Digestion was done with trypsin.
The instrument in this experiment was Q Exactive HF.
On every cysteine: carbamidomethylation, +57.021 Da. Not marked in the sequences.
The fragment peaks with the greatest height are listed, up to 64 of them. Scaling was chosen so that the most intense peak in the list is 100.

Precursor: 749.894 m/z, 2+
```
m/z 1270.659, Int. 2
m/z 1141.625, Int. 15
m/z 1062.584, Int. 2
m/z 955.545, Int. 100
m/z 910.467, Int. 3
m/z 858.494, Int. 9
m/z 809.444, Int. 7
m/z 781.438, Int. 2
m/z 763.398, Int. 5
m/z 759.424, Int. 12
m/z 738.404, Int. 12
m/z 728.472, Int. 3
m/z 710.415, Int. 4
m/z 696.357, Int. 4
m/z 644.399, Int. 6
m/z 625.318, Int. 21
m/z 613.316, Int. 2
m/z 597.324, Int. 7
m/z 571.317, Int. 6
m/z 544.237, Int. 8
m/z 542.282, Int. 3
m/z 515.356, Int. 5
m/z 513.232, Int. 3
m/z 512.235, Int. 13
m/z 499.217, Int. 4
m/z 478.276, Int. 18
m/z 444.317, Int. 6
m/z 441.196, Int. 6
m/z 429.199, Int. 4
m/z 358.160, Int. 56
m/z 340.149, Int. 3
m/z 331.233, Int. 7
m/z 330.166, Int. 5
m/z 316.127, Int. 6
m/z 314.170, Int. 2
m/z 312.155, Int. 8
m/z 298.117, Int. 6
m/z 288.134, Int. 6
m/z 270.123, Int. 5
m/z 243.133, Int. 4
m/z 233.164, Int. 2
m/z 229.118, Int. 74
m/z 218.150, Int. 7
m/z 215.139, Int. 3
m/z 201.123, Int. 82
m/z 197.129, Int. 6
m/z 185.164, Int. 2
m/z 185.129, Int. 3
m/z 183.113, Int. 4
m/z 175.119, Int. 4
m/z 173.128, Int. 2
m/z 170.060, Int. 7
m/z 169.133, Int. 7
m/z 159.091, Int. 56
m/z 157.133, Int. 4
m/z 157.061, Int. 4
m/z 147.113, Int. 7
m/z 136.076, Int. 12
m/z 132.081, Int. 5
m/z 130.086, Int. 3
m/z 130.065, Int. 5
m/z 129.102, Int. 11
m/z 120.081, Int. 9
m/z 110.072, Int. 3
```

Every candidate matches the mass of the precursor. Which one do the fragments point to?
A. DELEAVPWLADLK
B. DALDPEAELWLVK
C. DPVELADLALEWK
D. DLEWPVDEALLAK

D: DLEWPVDEALLAK. Matched b and y ions per candidate: 4 for A, 3 for B, 4 for C and 16 for D.

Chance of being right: 0.99
Annotation: y1 +K (147.11) | y2 +A (218.15) | y3 +L (331.23) | y4 +L (444.32) | y5 +A (515.36) | y6 +E (644.40) | y7 +D (759.42) | y8 +V (858.49) | y9 +P (955.55) | y9^2 (478.28) | y10 +W (1141.63) | y10^2 (571.32) | y11 +E (1270.66) | b2 +DL (229.12) | b3 +E (358.16) | b4 +W (544.24) | y1-18 (129.10) | y1-17 (130.09) | b3-18 (340.15) | a2 (201.12) | a3 (330.17) | internal AL-28 (157.13) | internal PV-28 (169.13) | internal AL (185.13) | internal PV (197.13) | internal LE-28 (215.14) | internal LE (243.13) | internal EW-28 (288.13) | internal EW-18 (298.12) | internal PVD (312.16) | internal EAL (314.17) | internal EW (316.13) | internal DEAL (429.20) | internal PVDE (441.20) | internal PVDEA (512.24) | internal PVDEAL (625.32) | immonium W (159.09)